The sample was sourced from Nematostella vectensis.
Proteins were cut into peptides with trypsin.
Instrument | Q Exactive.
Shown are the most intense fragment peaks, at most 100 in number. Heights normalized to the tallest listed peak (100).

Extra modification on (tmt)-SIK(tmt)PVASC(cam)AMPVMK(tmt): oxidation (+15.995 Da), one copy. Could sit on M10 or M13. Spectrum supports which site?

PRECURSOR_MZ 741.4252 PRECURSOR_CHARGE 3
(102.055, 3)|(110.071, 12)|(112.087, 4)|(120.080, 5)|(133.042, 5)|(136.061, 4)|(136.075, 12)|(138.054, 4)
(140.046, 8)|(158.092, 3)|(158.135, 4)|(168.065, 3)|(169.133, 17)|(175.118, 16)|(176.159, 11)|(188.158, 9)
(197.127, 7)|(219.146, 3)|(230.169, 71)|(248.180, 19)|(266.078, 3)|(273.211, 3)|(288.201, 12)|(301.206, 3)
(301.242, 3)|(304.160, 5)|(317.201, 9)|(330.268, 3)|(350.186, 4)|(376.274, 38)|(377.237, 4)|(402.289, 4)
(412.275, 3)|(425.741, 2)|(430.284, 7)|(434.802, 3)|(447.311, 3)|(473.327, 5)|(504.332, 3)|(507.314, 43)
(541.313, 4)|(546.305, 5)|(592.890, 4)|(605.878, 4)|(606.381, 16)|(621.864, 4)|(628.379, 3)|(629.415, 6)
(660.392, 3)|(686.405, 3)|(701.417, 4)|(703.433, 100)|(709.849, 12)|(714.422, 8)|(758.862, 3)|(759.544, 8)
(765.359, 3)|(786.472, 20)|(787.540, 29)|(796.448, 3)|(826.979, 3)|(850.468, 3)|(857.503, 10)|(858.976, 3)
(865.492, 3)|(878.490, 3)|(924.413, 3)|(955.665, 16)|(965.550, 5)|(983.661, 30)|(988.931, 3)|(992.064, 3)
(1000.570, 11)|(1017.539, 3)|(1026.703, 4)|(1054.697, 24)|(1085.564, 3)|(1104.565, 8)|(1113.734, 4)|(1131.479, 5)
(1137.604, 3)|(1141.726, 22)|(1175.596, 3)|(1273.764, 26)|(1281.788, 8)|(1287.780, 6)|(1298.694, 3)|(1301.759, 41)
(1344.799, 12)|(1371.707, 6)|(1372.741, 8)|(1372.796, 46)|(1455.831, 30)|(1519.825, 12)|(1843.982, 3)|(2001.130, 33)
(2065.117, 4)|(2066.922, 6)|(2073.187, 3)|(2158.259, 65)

The evidence from y2 at 507.314, y3 at 606.381 and y4 at 703.433 fits M10 and not M13. Answer: M10 ((tmt)-SIK(tmt)PVASC(cam)AM(ox)PVMK(tmt)).

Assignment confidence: high, 99%
Labelled peaks:
- 133.042: imm C(cam)
- 169.133: int(PV-28)
- 197.127: int(PV)
- 230.169: whole tag
- 317.201: b1
- 376.274: y1
- 402.289: a2
- 412.275: b2-18
- 425.741: y5^2
- 430.284: b2
- 507.314: y2
- 606.381: y3
- 686.405: y4-17
- 703.433: y4
- 709.849: y11-17^2
- 759.544: a3
- 786.472: y5-64
- 787.540: b3
- 850.468: y5
- 857.503: y6-64
- 955.665: a5
- 983.661: b5
- 1017.539: y7-64
- 1026.703: a6
- 1054.697: b6
- 1104.565: y8-64
- 1113.734: a7
- 1141.726: b7
- 1273.764: a8
- 1301.759: b8
- 1344.799: a9
- 1372.796: b9
- 1455.831: b10-64
- 1519.825: b10